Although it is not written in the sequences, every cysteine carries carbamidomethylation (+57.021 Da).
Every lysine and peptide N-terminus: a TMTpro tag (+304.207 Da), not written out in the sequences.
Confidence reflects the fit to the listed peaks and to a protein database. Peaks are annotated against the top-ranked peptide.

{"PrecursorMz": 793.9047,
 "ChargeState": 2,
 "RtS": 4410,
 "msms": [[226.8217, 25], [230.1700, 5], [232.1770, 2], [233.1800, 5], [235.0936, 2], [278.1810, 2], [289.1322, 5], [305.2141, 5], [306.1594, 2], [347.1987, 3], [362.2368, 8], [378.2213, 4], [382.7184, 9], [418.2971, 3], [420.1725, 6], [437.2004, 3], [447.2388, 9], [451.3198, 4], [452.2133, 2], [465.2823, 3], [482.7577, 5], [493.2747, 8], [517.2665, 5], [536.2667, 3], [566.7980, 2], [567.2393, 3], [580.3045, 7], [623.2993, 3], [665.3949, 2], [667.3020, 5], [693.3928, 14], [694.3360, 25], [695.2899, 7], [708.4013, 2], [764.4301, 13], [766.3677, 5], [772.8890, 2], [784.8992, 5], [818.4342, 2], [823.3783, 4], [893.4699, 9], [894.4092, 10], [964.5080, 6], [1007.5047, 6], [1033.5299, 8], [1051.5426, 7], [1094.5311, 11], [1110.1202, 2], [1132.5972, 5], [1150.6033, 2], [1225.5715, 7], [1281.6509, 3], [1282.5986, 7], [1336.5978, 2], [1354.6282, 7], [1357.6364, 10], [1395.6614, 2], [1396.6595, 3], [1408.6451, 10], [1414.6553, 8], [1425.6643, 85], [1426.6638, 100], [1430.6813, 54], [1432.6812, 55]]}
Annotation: 289.1322 = y2-NH3 | 305.2141 = intact tag | 306.1594 = y2 | 362.2368 = b1 | 420.1725 = y3-NH3 | 437.2004 = y3 | 465.2823 = a2 | 493.2747 = b2 | 536.2667 = y4 | 580.3045 = b3 | 623.2993 = y5 | 665.3949 = a4 | 693.3928 = b4 | 694.3360 = y6 | 764.4301 = b5 | 784.8992 = precursor-H2O++ | 823.3783 = y7 | 893.4699 = b6 | 894.4092 = y8 | 964.5080 = b7 | 1007.5047 = y9 | 1033.5299 = b8-H2O | 1051.5426 = b8 | 1094.5311 = y10 | 1132.5972 = b9-H2O | 1150.6033 = b9 | 1225.5715 = y11 | 1281.6509 = b10
Peptide matches: {"GMSLAEASVMMR": "99%"}
Formula: C59[13C]7H116N16[15N]2O20S3
Theoretical neutral mass: 1585.7951 Da
Backbone bonds with an ion: 10 of 11
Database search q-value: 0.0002
Source protein: Carboxyl-terminal protease (ctpA, Q6MRC0)
Position in protein: 146-157
Taxon: Bdellovibrio bacteriovorus
Precursor neutral mass: 1585.795 Da
Order not shown by the fragments: M11-R12

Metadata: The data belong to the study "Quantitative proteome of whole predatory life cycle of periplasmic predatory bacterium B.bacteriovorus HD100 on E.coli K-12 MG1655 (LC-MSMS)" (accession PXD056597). Species sampled: Bdellovibrio bacteriovorus HD100. Sample details: strain: HD100 and K-12 MG1655; material: cell pellet; genotype: wild type; medium: Ca/HEPES buffer. Proteolysis: trypsin. Acquired on Orbitrap Fusion Lumos.